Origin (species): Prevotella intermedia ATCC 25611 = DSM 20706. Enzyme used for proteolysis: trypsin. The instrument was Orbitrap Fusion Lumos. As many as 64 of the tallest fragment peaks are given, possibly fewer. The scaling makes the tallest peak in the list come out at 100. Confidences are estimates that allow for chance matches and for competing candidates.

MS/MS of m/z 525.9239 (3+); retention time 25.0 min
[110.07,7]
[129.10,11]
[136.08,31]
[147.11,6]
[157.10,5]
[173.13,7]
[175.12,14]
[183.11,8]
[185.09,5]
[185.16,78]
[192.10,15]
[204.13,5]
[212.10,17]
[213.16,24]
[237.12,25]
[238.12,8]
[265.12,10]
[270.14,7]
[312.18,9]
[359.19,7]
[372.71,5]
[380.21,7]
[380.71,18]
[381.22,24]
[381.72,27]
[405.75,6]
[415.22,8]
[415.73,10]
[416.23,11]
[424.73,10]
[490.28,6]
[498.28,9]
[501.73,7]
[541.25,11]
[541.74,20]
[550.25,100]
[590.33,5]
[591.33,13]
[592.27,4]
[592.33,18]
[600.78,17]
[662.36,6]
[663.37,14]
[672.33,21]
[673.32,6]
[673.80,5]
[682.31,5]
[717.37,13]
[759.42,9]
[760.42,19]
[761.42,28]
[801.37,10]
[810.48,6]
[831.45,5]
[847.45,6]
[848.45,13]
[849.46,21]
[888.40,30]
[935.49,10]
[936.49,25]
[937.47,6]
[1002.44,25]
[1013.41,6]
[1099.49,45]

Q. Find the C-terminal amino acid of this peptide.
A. Arginine, R.

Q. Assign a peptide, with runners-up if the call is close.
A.
1. VIYTPNSEC(pam)SVHR: 90%

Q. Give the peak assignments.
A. 550.25 -> y9^2+, 185.16 -> a2, 1099.49 -> y9, 136.08 -> immonium Y, 888.40 -> y7, 237.12 -> internal YT-CO, 1002.44 -> y8, 213.16 -> b2, 672.33 -> y5, 541.74 -> y9-NH3^2+, 600.78 -> y10^2+, 212.10 -> internal PN, 175.12 -> y1, 541.25 -> y9-H2O^2+, 265.12 -> internal YT, 801.37 -> y6, 312.18 -> y2, 498.28 -> y4, 501.73 -> y8^2+, 110.07 -> immonium H, 682.31 -> y11^2+

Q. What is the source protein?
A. Fibronectin type-III domain-containing protein (CUB97_04805, A0A2M8M8V0), residues 304 to 316; it is shared, with other genes numbering 12.

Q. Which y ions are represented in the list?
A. y1, y2, y4, y5, y6, y7, y8, y9, y10 and y11.

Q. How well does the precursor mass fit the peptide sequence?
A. We calculate m/z 525.9243, so the error is -0.8 ppm.